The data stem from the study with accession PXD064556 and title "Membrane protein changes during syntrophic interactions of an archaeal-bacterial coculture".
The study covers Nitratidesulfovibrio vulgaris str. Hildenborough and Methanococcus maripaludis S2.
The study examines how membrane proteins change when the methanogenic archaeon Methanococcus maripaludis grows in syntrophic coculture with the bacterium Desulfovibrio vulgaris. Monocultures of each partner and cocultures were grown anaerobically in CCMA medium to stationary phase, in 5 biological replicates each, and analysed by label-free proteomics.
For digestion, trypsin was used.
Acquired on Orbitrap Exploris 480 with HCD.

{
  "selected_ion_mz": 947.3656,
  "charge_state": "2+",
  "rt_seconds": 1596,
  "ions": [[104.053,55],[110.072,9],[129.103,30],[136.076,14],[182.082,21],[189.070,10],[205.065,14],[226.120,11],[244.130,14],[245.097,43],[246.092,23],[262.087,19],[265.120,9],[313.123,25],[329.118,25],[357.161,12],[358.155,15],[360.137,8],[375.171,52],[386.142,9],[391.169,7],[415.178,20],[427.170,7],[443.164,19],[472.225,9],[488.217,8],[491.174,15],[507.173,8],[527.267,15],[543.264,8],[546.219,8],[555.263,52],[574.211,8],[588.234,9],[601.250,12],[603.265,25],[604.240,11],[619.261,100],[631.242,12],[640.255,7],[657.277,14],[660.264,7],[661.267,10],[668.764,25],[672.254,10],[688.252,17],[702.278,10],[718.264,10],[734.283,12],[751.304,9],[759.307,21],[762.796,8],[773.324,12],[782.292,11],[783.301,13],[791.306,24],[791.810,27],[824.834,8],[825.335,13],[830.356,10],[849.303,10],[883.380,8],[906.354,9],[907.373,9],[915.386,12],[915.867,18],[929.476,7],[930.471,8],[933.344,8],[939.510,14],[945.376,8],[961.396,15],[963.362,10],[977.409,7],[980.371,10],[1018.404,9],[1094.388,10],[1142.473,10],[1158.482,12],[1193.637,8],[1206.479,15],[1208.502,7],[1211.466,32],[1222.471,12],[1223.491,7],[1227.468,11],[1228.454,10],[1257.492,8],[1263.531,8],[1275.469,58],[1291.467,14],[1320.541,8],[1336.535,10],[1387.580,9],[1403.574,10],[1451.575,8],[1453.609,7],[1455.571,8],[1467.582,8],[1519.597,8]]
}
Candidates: {"KDMPM[Oxidation]PGGMGGM[Oxidation]GGMGGMY": "leaning", "KDMPM[Oxidation]PGGM[Oxidation]GGMGGMGGMY": "doubtful"}
Source protein: Chaperonin GroEL (groEL, Q72AL6) | Position in protein: 529-547 | Organism: Nitratidesulfovibrio vulgaris
Fragment matches for the first candidate:
mz,ion
182.082,y1
313.123,y2
427.170,y4
672.254,y7
1275.469,y14
244.130,b2
375.171,b3
472.225,b4
619.261,b5
830.356,b8
961.396,b9
1222.471,b12
640.255,b13^2+
1336.535,b14
668.764,b14^2+
734.283,b15^2+
762.796,b16^2+
791.306,b17^2+
1211.466,y14-CH4SO
226.120,b2-H2O
357.161,b3-H2O
555.263,b5-CH4SO
601.250,b5-H2O
1158.482,b12-CH4SO
631.242,b13-H2O^2+
782.292,b17-H2O^2+
246.092,GGM internal
262.087,GGM[Oxidation] internal
104.053,imm M
136.076,imm Y
791.810,b17^2+ isotope